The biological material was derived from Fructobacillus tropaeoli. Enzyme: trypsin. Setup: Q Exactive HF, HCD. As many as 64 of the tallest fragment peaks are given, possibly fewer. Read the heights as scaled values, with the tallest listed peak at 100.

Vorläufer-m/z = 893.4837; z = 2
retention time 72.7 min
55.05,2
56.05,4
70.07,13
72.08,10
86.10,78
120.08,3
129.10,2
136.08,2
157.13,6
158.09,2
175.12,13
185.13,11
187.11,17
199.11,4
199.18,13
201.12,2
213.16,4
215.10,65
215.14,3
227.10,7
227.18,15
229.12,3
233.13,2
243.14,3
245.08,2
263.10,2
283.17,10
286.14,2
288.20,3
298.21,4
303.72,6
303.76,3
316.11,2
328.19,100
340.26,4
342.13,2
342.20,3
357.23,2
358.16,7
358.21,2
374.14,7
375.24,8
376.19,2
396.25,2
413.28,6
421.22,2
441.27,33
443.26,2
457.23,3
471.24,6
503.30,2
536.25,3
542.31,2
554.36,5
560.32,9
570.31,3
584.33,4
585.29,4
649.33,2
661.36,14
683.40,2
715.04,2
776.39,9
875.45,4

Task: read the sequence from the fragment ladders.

The 2+ precursor at m/z 893.4837 corresponds to a neutral mass of 1784.953 Da.

With water plus a proton (19.018) as the starting point, the y ladder from the C-terminus reads:
y1 175.12: +156.10 = R
y2 288.20: +113.08 = L/I
y3 375.24: +87.04 = S
y4 503.30: +128.06 = Q
y5 560.32: +57.02 = G
y6 661.36: +101.04 = T
y7 776.39: +115.03 = D
The last y ion falls 1009.57 short of MH+, which corresponds to a gap of unknown composition

b series read N-terminus first; origin at a proton (1.007):
b2 215.10: +214.09 = a mass that would fit D + V
b3 328.19: +113.09 = L/I
b4 441.27: +113.08 = L/I
b5 554.36: +113.09 = L/I
b6 683.40: +129.04 = E

Joining the ladders at b 683.40 and y 776.39: 327.18 = a gap of unknown composition

That gives [214.09]LLLE[327.18]DTGQSLR; these steps do not settle the rest. Leu and Ile weigh the same, so both are written L.

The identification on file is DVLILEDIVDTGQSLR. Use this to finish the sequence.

214.09 Da is DV, whose residues add up to 214.095.
327.18 Da is DIV, whose residues add up to 327.179.
Peptide mass: 1784.952 Da (calculated).

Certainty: secure
Annotated peaks: 72.08 V immonium | 86.10 L/I immonium | 158.09 y1-NH3+ | 175.12 y1+ | 187.11 a2+ | 199.18 internal-LI-CO | 201.12 internal-SL | 213.16 internal-VL | 215.10 b2+ | 215.14 internal-LE-CO | 227.18 internal-LI | 229.12 internal-DI | 243.14 internal-LE | 245.08 internal-ED | 288.20 y2+ | 328.19 b3+ | 340.26 internal-LIL | 357.23 y3-H2O+ | 358.16 internal-LED | 358.21 y3-NH3+ | 375.24 y3+ | 413.28 a4+ | 441.27 b4+ | 457.23 internal-EDIV | 471.24 internal-ILED | 503.30 y4+ | 542.31 y5-H2O+ | 554.36 b5+ | 560.32 y5+ | 661.36 y6+ | 683.40 b6+ | 776.39 y7+